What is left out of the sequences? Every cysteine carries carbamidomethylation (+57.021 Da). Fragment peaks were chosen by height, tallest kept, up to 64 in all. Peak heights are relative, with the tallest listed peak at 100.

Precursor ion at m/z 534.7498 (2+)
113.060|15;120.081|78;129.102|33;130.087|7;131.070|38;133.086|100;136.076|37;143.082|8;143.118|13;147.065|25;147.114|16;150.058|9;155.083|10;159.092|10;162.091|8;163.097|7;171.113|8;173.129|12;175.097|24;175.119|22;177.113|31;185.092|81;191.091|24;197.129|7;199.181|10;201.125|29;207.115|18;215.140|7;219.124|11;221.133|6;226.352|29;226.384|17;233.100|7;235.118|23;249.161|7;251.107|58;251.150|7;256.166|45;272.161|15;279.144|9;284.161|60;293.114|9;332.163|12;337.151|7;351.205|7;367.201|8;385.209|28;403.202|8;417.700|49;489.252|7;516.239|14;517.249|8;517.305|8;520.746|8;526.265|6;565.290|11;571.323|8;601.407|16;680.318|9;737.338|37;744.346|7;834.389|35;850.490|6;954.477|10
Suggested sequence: FSPGDFWGR, high
Mods: none; Chemical formula: C51H65N13O13; Calculated mass: 1067.4825 Da; Precursor error: +2.4 ppm; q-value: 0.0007; Protein's organism: Homo sapiens; Precursor neutral mass: 1067.485 Da; Order taken from the database: F1-S2, F6-G8
Fragment assignments: y1 (175.119) | y4 (565.290) | y5 (680.318) | y6 (737.338) | y7 (834.389) | y7^2+ (417.700) | b3 (332.163) | a2 (207.115) | imm. F (120.081) | imm. W (159.092)

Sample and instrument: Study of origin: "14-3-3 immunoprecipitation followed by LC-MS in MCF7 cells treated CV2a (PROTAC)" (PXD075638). Derived from Homo sapiens. Sample details: strain: MCF7; material: cells; extract: pan-14-3-3 immunoprecipitation. The sample was digested using trypsin. The peptide ions were fragmented by HCD; the mass spectrometer was Orbitrap Exploris 480.